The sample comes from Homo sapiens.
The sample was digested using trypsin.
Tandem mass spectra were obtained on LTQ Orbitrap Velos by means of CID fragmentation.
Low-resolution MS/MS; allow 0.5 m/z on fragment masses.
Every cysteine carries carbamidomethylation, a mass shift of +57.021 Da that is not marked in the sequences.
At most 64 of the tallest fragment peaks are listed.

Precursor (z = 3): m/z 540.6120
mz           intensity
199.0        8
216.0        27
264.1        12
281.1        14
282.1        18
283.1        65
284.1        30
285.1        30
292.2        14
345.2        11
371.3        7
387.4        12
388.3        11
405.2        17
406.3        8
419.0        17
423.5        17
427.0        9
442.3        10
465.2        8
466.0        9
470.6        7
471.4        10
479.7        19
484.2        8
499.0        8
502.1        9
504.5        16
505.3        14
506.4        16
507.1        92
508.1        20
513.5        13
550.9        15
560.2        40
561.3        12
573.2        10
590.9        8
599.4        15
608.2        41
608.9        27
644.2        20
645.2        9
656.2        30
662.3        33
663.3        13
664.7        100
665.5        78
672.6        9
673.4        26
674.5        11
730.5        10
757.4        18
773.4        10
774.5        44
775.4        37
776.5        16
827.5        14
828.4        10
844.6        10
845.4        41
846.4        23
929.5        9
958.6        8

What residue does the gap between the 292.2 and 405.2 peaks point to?
A difference of 113.0 is observed; it matches leucine or isoleucine (L/I), residue mass 113.1.

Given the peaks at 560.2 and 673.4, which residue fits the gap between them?
The spacing of 113.2 matches leucine or isoleucine (L/I), whose residue mass is 113.1.

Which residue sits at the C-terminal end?
Lysine (K)

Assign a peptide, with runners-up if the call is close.
CMLDAALATLNTHGK[Label:2H(4)]
Certainty: 99%

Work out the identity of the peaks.
264.1 a2; 292.2 b2; 345.2 y3; 405.2 b3; 423.5 y8^2+; 465.2 b9-H2O^2+; 479.7 y9^2+; 550.9 y11^2+; 560.2 y5; 561.3 y5 iso1; 573.2 b5-H2O; 608.2 y12^2+; 644.2 b6-H2O; 645.2 b6-H2O iso1; 662.3 b6; 663.3 b6 iso1; 664.7 y13^2+; 673.4 y6; 674.5 y6 iso1; 730.5 y14^2+; 757.4 y7-NH3 or b7-H2O; 774.5 y7; 845.4 y8; 929.5 b9-H2O; 958.6 y9

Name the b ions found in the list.
b2, b3 and b6.